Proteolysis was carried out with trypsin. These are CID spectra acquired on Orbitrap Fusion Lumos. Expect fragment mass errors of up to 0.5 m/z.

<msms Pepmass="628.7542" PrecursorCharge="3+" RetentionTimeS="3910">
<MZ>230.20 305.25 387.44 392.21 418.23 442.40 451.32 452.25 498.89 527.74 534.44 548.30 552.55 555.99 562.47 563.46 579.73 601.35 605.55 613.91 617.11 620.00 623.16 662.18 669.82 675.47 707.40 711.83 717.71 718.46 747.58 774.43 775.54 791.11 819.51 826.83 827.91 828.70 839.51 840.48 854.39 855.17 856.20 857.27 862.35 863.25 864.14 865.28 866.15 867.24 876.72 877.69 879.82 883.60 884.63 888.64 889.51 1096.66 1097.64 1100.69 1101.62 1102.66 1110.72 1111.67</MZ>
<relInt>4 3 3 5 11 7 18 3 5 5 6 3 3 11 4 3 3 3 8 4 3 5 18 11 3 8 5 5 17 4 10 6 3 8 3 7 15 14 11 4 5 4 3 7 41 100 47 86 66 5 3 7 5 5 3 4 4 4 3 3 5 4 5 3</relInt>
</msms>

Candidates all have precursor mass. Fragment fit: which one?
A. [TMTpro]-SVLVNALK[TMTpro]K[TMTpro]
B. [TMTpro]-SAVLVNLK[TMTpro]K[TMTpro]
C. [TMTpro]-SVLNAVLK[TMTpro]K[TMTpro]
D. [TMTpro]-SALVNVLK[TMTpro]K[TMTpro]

B

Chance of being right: 0.99
Matched peaks: b1 = 392.21 | y1 = 451.32 | y1 M+1 = 452.25 | a3 = 534.44 | y4++ = 555.99 | b3 = 562.47 | y5++ = 605.55 | parent-H2O+++ = 623.16 | y6++ = 662.18 | b4 = 675.47 | b8++ = 717.71 | b5 = 774.43 | b5 M+1 = 775.54 | y2 = 883.60 | y2 M+1 = 884.63 | b6 = 888.64 | y4 = 1110.72 | y4 M+1 = 1111.67